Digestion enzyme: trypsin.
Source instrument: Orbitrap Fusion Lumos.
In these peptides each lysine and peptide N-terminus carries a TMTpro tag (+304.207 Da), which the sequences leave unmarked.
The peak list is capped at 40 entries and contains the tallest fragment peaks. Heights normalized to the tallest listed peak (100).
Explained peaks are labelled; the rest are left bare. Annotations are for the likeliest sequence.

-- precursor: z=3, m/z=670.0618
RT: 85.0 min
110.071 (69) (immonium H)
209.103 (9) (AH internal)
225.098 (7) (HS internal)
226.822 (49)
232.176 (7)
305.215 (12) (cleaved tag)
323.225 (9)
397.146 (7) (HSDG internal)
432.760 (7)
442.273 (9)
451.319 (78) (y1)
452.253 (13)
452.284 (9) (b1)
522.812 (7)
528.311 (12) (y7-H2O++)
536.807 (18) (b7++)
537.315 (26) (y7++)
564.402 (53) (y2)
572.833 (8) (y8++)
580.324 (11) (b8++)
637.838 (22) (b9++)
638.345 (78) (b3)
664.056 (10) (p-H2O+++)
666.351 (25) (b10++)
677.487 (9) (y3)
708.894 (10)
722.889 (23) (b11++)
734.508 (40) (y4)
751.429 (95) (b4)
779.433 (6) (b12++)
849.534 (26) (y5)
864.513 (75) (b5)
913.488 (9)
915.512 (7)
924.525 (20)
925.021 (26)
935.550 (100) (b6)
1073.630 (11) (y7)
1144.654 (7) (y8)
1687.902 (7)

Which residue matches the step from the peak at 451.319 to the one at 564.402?
The gap amounts to 113.083; the matching residue is leucine or isoleucine (L/I) at residue mass 113.084.

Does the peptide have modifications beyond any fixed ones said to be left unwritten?
No, none to report.

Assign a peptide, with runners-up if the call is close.
FADLLAHSDGLIK
Conf.: 99%

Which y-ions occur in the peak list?
y1, y2, y3, y4, y5, y7 and y8.

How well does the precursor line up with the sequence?
Theory gives m/z 670.0623; the error is then -0.7 ppm.

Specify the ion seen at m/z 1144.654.
For m/z 1144.654, the assignment is y8: the last 8 residues (AHSDGLIK), charge 1+.

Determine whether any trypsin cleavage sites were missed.
No missed sites.